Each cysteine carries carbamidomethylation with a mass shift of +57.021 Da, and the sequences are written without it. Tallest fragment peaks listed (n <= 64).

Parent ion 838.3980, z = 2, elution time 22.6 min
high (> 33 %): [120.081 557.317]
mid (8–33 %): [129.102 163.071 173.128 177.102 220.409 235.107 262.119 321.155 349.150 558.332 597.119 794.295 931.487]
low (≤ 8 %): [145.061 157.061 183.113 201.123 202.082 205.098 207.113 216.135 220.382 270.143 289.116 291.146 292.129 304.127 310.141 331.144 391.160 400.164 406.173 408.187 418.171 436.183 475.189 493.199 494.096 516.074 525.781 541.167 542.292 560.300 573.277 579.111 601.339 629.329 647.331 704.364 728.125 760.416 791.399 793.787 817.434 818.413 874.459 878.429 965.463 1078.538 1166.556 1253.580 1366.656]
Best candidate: ISSSKGSLGGGFSSGGFSG, probability 0.99
Mods: none
Calculated monoisotopic mass: 1674.7849 Da
Error: -2.1 ppm
Bonds covered: 10 of 18
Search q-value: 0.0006
Organism: Homo sapiens
Stretches of unproven order: I1-S2, S3-G6, S13-G16, S18-G19
Annotated peaks:
imm F 120.081
y_2-H2O 145.061
y_2 163.071
a_2 173.128
int(GF-CO) 177.102
b_2-H2O 183.113
b_2 201.123
int(SGG) 202.082
int(GF) 205.098
int(FS-CO) 207.113
int(SK) 216.135
int(FS) 235.107
int(GGF) 262.119
b_3-H2O 270.143
y_3-H2O 292.129
y_3 310.141
y_4-H2O 349.150
y_5-H2O 406.173
y_6-H2O 493.199
b_6-H2O 542.292
b_6 560.300
b_7-H2O 629.329
b_7 647.331
b_8 760.416
b_9 817.434
b_10 874.459
b_11 931.487
b_12 1078.538
b_16 1366.656

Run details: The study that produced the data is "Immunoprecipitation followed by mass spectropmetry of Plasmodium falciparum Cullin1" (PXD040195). This sample is of Plasmodium falciparum 3D7 origin. Experimental condition: material: parasite lysate (asexual erythrocytic stages); genotype: PfCullin-1 GFP knock-in; treatment: GFP-Trap immunoprecipitation; time: asynchronous culture; medium: RPMI 1640-albumax with human erythrocytes; extract: GFP-Trap eluate, in-gel tryptic digest. Protein cleavage by trypsin. Instrument: Q Exactive HF; fragmentation: HCD.